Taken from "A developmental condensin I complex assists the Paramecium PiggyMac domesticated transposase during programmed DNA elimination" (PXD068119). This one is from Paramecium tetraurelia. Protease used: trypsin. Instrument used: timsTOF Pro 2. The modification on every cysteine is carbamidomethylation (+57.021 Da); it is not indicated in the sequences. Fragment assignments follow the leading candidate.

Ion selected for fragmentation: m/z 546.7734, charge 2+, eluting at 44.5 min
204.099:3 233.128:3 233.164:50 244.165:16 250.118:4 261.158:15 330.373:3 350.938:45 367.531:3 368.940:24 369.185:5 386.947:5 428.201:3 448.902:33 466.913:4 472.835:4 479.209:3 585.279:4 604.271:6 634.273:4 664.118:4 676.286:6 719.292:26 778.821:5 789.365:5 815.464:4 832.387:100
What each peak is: a2 = 233.164; y2 = 244.165; b2 = 261.158; y5 = 604.271; y6 = 719.292; y7 = 832.387
Assignment: FIIDCAEPK (0.98)
Modified residues: only the fixed ones
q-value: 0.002
Protein match: Large ribosomal subunit protein eL22 (GSPATT00021914001, A0E0C9)
Organism: Paramecium tetraurelia
Measured neutral mass: 1091.532 Da
Order taken from the database: F1-I2, C5-E7, P8-K9